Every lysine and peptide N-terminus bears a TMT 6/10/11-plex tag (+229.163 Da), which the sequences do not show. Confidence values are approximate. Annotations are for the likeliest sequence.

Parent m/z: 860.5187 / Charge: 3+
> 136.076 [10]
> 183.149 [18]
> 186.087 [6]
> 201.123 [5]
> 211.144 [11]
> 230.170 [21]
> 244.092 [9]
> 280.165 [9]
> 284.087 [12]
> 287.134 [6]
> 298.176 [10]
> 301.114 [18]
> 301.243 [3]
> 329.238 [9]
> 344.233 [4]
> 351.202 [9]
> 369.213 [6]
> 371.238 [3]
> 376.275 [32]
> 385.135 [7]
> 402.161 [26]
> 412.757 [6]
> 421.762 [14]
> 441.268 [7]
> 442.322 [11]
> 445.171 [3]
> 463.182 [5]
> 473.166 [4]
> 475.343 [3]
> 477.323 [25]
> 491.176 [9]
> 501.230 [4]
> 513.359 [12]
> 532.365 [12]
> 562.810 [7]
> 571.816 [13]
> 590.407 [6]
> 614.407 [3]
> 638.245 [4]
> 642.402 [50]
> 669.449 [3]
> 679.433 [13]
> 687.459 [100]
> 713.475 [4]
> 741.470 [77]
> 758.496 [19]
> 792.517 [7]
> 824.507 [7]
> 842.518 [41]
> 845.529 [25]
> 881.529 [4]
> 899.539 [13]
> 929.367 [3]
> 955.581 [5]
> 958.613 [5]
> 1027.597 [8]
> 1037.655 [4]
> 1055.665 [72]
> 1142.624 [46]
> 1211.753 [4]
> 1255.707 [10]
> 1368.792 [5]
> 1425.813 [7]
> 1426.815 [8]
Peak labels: 376.275 -> y(1) +K; 477.323 -> y(2) +T; 590.407 -> y(3) +L; 687.459 -> y(4) +P; 344.233 -> y(4)^2; 758.496 -> y(5) +A; 845.529 -> y(6) +S; 958.613 -> y(7) +L; 1055.665 -> y(8) +P; 1211.753 -> y(10) +GV; 329.238 -> b(1) +V; 442.322 -> b(2) +L; 513.359 -> b(3) +A; 642.402 -> b(4) +E; 741.470 -> b(5) +V; 842.518 -> b(6) +T; 899.539 -> b(7) +G; 1027.597 -> b(8) +Q; 1142.624 -> b(9) +D; 1255.707 -> b(10) +L; 1368.792 -> b(11) +L; 1425.813 -> b(12) +G; 669.449 -> y(4)-H2O; 371.238 -> y(5)-NH3^2; 1037.655 -> y(8)-H2O; 824.507 -> b(6)-H2O; 881.529 -> b(7)-H2O; 301.243 -> a(1); 614.407 -> a(4); 713.475 -> a(5); 183.149 -> internal-PL-CO; 186.087 -> internal-GQ; 201.123 -> internal-VT; 211.144 -> internal-PL; 244.092 -> internal-QD; 280.165 -> internal-PLS-H2O; 287.134 -> internal-TGQ; 298.176 -> internal-PLS; 301.114 -> internal-GQD; 369.213 -> internal-PLSA; 402.161 -> internal-TGQD; 230.170 -> whole tag; 1426.815 -> b(12) 13C
Peptide: VLAEVTGQDLLGVPLSAPLTK
ID confidence: secure
Alternative assignments: none in contention
Formula: C112[13C]8H205N25[15N]2O34 | Explained intensity: 83% | Residues whose order the peaks leave open: none

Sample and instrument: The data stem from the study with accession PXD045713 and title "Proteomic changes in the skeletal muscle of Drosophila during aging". In terms of species, the sample is from Drosophila melanogaster. Sample details: run type: fraction series; strain: w1118; material: thorax (skeletal muscle), male; mixed conditions: age 1 week and 8 weeks; fraction: 6. Digestion of the proteins employed trypsin. Run on Orbitrap Fusion, fragmented with HCD.